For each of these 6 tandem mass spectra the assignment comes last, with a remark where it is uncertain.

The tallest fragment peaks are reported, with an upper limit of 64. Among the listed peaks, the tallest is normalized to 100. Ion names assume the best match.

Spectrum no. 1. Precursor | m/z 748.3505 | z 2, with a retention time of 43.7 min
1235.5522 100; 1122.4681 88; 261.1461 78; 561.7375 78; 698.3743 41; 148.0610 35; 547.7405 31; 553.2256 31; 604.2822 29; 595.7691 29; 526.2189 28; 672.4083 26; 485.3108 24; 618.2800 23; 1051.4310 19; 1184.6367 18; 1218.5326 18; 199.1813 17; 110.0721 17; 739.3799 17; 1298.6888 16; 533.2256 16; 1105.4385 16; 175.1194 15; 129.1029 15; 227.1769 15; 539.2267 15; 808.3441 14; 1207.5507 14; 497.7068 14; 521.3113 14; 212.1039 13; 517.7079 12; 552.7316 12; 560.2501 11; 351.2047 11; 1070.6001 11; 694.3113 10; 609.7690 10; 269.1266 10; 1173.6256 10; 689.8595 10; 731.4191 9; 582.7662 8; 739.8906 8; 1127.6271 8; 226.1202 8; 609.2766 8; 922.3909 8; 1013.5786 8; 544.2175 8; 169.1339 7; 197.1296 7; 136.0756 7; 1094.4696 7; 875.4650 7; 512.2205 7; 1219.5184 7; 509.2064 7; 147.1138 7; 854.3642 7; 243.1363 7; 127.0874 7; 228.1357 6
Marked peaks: y1 (148.0610), y2 (261.1461), b3 (269.1266), b7 (808.3441), b8 (922.3909), b9 (1051.4310), b9++ (526.2189), b10 (1122.4681), b10++ (561.7375), b11 (1235.5522), b11++ (618.2800), y2-H2O (243.1363), b9-NH3++ (517.7079), b10-NH3 (1105.4385), b10-H2O++ (552.7316), b10-NH3++ (553.2256), b11-NH3 (1218.5326), b11-H2O++ (609.2766), b11-NH3++ (609.7690), a2 (127.0874), a10 (1094.4696), a11 (1207.5507), LL-CO internal (199.1813), PN internal (212.1039), LL internal (227.1769), H immonium (110.0721)
Sequence: GPNC[+57.0215]IEHNEALLE
Assignment confidence: confident, 99%
Other contenders: -
Chemical formula: C62H98N18O23S
Mass error: +6.1 ppm
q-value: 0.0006

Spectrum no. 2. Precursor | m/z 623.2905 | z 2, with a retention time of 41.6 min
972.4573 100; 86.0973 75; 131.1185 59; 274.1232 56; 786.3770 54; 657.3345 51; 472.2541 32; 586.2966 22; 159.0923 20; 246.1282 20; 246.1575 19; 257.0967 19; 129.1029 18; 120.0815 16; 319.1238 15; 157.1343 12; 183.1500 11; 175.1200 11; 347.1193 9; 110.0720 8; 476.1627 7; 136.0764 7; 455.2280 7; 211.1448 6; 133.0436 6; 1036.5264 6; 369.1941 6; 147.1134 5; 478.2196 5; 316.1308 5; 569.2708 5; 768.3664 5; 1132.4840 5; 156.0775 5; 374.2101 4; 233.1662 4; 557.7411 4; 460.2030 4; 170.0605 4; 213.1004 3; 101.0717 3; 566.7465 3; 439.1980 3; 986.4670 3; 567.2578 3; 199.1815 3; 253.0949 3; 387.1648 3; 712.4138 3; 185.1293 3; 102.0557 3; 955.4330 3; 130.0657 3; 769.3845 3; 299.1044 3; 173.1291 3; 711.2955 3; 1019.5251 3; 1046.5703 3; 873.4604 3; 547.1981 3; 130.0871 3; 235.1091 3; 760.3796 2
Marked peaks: y1 (175.1200), y2 (246.1575), y4 (472.2541), y5 (586.2966), y6 (657.3345), y7 (786.3770), y8 (972.4573), y9 (1132.4840), y9++ (566.7465), b2 (274.1232), b3 (460.2030), y4-NH3 (455.2280), y5-NH3 (569.2708), y7-H2O (768.3664), y8-NH3 (955.4330), y8-NH3++ (478.2196), y9-H2O++ (557.7411), a2 (246.1282), WE internal (316.1308), C[+57.0215]W-CO internal (319.1238), C[+57.0215]W internal (347.1193), WEA internal (387.1648), C[+57.0215]WE internal (476.1627), C[+57.0215]WEA internal (547.1981), L/I immonium (86.0973), E immonium (102.0557), C(cam) immonium (133.0436), W immonium (159.0923)
Sequence: LC[+57.0215]WEANPEAR
Assignment confidence: confident, 99%
Other contenders: -
Chemical formula: C53H80N16O17S
Mass error: +4.5 ppm
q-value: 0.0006

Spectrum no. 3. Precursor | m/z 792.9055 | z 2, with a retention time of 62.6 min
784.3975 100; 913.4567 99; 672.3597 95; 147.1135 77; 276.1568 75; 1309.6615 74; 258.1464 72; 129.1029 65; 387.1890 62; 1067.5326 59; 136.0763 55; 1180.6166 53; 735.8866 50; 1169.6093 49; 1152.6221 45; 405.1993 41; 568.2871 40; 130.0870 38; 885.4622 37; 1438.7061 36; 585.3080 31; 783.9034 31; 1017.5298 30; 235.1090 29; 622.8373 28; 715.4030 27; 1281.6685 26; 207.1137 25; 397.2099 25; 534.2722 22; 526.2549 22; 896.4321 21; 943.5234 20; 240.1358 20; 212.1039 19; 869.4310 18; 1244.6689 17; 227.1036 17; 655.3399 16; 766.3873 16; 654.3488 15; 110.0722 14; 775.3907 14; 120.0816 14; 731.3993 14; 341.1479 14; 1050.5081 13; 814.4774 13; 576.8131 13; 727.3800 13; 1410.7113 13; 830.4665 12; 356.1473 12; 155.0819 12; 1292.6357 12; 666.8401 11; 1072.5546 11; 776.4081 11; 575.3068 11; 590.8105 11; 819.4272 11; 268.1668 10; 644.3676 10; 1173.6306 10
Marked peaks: y1 (147.1135), y2 (276.1568), y3 (405.1993), y5 (575.3068), y6 (672.3597), y7 (819.4272), y9 (1017.5298), y10 (1173.6306), y11 (1244.6689), y11++ (622.8373), y13++ (735.8866), b2 (212.1039), b3 (341.1479), b5 (568.2871), b7 (766.3873), b8 (913.4567), b10 (1067.5326), b10++ (534.2722), b11 (1180.6166), b11++ (590.8105), b12 (1309.6615), b12++ (655.3399), b13 (1438.7061), y1-H2O (129.1029), y1-NH3 (130.0870), y2-H2O (258.1464), y3-H2O (387.1890), y6-H2O (654.3488), y13-NH3++ (727.3800), b8-NH3 (896.4321), b10-NH3 (1050.5081), b12-NH3 (1292.6357), a8 (885.4622), a11 (1152.6221), a12 (1281.6685), a13 (1410.7113), prec-H2O++ (783.9034), prec-NH3++ (784.3975), PG internal (155.0819), PE internal (227.1036), PGI internal (268.1668), PGIE internal (397.2099), PGIEE internal (526.2549), F immonium (120.0816)
Sequence: NPEARPTFPGIEEK
Assignment confidence: confident, 99%
Other contenders: -
Chemical formula: C70H109N19O23
Mass error: +1.3 ppm
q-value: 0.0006

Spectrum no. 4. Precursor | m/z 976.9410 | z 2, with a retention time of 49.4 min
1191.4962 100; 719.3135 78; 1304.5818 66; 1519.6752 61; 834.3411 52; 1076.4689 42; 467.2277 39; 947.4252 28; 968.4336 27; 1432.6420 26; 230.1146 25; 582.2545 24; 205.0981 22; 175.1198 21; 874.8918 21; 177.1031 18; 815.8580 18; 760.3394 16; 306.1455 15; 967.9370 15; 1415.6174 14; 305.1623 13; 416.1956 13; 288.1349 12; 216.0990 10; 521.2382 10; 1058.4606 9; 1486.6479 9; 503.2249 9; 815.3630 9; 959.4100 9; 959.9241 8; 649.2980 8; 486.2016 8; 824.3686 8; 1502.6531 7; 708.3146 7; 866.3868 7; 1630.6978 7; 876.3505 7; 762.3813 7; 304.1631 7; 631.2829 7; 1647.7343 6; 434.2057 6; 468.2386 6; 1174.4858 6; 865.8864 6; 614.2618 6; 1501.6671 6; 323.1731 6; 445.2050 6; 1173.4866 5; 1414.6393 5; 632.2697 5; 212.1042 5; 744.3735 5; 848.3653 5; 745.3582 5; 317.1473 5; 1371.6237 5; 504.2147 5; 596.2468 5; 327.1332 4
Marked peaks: y1 (175.1198), y2 (304.1631), y3 (467.2277), y4 (582.2545), y5 (719.3135), y6 (834.3411), y7 (947.4252), y8 (1076.4689), y9 (1191.4962), y9++ (596.2468), y10 (1304.5818), y11 (1432.6420), y12 (1519.6752), y12++ (760.3394), y13 (1647.7343), y13++ (824.3686), y14++ (874.8918), b2 (205.0981), b3 (306.1455), b4 (434.2057), b5 (521.2382), b6 (649.2980), b7 (762.3813), b12 (1371.6237), b13 (1486.6479), y8-H2O (1058.4606), y9-H2O (1173.4866), y11-H2O (1414.6393), y11-NH3 (1415.6174), y11-NH3++ (708.3146), y12-H2O (1501.6671), y12-NH3 (1502.6531), y13-NH3 (1630.6978), y13-H2O++ (815.3630), y13-NH3++ (815.8580), y14-H2O++ (865.8864), y14-NH3++ (866.3868), b3-H2O (288.1349), b4-H2O (416.1956), b5-H2O (503.2249), b5-NH3 (504.2147), b6-H2O (631.2829), b6-NH3 (632.2697), b7-H2O (744.3735), b7-NH3 (745.3582), a2 (177.1031), prec-H2O++ (967.9370), prec-NH3++ (968.4336), TQ-H2O internal (212.1042), QS internal (216.0990), TQ internal (230.1146), TQS internal (317.1473), TQSQ internal (445.2050), y9-H2O M+1 (1174.4858)
Sequence: GFTQSQIDEIDHDYER
Assignment confidence: confident, 99%
Other contenders: -
Chemical formula: C83H121N23O32
Mass error: +6.5 ppm
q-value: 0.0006

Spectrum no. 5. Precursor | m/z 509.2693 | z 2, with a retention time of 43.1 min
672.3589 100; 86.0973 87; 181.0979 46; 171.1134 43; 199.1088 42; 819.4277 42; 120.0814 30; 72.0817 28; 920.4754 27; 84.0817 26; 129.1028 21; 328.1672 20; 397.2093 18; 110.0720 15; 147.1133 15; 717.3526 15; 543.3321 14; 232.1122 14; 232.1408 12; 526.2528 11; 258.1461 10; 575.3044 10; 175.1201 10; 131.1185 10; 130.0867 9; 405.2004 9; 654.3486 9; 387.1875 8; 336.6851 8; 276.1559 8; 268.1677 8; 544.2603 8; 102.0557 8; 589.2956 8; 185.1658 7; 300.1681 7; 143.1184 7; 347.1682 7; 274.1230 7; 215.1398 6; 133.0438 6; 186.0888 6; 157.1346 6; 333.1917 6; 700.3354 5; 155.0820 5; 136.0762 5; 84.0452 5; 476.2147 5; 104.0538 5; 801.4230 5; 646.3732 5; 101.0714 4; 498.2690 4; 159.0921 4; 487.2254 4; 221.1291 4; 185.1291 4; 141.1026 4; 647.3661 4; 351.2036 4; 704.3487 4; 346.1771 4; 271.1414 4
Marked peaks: y1 (147.1133), y2 (276.1559), y3 (405.2004), y5 (575.3044), y6 (672.3589), y6++ (336.6851), y7 (819.4277), y8 (920.4754), b2 (199.1088), b3 (346.1771), y1-H2O (129.1028), y1-NH3 (130.0867), y2-H2O (258.1461), y3-H2O (387.1875), y6-H2O (654.3486), y7-H2O (801.4230), b2-H2O (181.0979), b3-H2O (328.1672), a2 (171.1134), PG internal (155.0820), PGI internal (268.1677), PGIE internal (397.2093), PGIEE internal (526.2528), E-H2O immonium (84.0452), K-NH3 immonium (84.0817), L/I immonium (86.0973), E immonium (102.0557), F immonium (120.0814)
Sequence: PTFPGIEEK
Assignment confidence: confident, 99%
Other contenders: -
Chemical formula: C47H72N10O15
Mass error: +6.1 ppm
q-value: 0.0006

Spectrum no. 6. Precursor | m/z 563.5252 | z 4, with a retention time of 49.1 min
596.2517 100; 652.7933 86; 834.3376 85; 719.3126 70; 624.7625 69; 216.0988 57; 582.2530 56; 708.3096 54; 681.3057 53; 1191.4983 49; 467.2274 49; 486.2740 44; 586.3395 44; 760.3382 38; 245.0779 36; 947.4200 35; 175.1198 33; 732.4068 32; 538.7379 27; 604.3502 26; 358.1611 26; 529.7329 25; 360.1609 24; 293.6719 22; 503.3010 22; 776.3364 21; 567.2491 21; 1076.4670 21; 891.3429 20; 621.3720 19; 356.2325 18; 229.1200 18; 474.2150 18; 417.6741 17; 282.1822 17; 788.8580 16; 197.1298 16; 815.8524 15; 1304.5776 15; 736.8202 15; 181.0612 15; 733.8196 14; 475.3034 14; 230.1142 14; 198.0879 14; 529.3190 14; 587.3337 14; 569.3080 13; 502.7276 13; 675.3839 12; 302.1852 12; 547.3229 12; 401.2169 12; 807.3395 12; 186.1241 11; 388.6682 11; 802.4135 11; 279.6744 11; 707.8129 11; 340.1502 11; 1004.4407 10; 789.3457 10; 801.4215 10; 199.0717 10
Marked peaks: y1 (175.1198), y3 (467.2274), y4 (582.2530), y5 (719.3126), y5++ (360.1609), y6 (834.3376), y6++ (417.6741), y7 (947.4200), y7++ (474.2150), y8 (1076.4670), y8++ (538.7379), y9 (1191.4983), y9++ (596.2517), y10 (1304.5776), y10++ (652.7933), y12++ (760.3382), b1 (186.1241), b3 (356.2325), b4 (503.3010), b5 (604.3502), b6 (732.4068), y8-H2O++ (529.7329), y11-H2O++ (707.8129), y11-NH3++ (708.3096), y13-NH3++ (815.8524), b2-NH3 (282.1822), b4-NH3 (486.2740), b5-H2O (586.3395), b5-H2O++ (293.6719), b7-H2O (801.4215), b7-NH3 (802.4135), b7-H2O++ (401.2169), a4 (475.3034), QS-H2O internal (198.0879), QS internal (216.0988), ID internal (229.1200), TQ internal (230.1142), DE internal (245.0779), IDE-H2O internal (340.1502), IDE internal (358.1611)
Sequence: [+57.0215]-KLGFTQSQIDEIDHDYER
Assignment confidence: tentative, 55%
Other contenders: K[+57.0215]LGFTQSQIDEIDHDYER [doubtful, 35%]

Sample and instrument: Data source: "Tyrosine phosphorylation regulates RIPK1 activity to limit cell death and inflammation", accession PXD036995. The sample analysed here came from Homo sapiens. The study asks how tyrosine phosphorylation of RIPK1 regulates TNF-induced cell death and inflammation. For the proteomics part, Flag-tagged human RIPK1 was overexpressed in HEK293T cells and immunoprecipitated to identify associated proteins, including candidate kinases, by LC-MS/MS of excised gel bands. Conditions of this sample: strain: HEK293T; material: cells; genotype: overexpression of Flag-tagged human RIPK1; treatment: anti-Flag pull-down of Flag-RIPK1; extract: anti-Flag immunoprecipitate, in-gel tryptic digest. Protein cleavage by trypsin. Mass spectrometer Orbitrap Fusion, fragmentation HCD.